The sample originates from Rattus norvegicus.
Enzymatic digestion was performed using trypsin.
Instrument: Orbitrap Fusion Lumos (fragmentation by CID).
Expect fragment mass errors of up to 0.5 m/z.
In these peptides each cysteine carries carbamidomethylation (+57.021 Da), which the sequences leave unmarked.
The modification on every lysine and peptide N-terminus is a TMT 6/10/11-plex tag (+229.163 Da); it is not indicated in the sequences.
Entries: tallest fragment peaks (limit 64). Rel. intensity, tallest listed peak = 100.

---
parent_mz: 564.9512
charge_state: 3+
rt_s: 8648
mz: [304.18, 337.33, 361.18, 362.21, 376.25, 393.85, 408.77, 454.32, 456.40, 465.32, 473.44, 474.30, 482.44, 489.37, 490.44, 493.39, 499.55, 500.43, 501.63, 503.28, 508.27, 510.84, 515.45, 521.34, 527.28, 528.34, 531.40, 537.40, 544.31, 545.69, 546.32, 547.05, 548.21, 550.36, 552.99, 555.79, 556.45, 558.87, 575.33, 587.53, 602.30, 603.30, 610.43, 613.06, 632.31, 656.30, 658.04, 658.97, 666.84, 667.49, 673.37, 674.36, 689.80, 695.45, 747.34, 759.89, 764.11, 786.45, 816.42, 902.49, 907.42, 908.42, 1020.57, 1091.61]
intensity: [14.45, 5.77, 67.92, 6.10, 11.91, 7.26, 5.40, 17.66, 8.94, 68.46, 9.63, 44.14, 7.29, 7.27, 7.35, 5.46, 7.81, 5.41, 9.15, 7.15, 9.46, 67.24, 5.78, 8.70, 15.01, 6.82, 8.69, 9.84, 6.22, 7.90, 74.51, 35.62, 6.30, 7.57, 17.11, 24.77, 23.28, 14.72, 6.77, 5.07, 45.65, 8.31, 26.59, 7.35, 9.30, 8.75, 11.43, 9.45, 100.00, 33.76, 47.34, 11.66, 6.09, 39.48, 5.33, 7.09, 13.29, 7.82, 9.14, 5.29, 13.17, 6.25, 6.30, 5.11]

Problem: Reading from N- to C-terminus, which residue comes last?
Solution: R, that is, arginine.

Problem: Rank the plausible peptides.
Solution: SSVEDCLAQLGER (0.99)

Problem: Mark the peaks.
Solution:
304.18,y2
337.33,y6++
361.18,y3
362.21,y3 M+1
376.25,a2
393.85,y7++
454.32,b6++
474.30,y4
503.28,b3
510.84,b7++
531.40,y9++
537.40,b8-H2O++
546.32,b8++
602.30,y5
603.30,y5 M+1
610.43,b9++
632.31,b4
656.30,y6-NH3
658.04,b10-H2O++
666.84,b10++
673.37,y6
674.36,y6 M+1
695.45,b11++
747.34,b5
759.89,b12++
786.45,y7
907.42,b6
908.42,b6 M+1
1020.57,b7
1091.61,b8

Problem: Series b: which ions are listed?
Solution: b3, b4, b5, b6, b7, b8, b9, b10, b11 and b12.

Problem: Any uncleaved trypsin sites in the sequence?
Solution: None present.

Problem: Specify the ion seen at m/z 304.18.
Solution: m/z 304.18, ion y2, the last 2 residues (ER), charge 1+.

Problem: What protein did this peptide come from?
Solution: Bcl2-like 13 (Bcl2l13, A0A8I6ABQ2), residues 98 to 110 (shared; other genes: 1).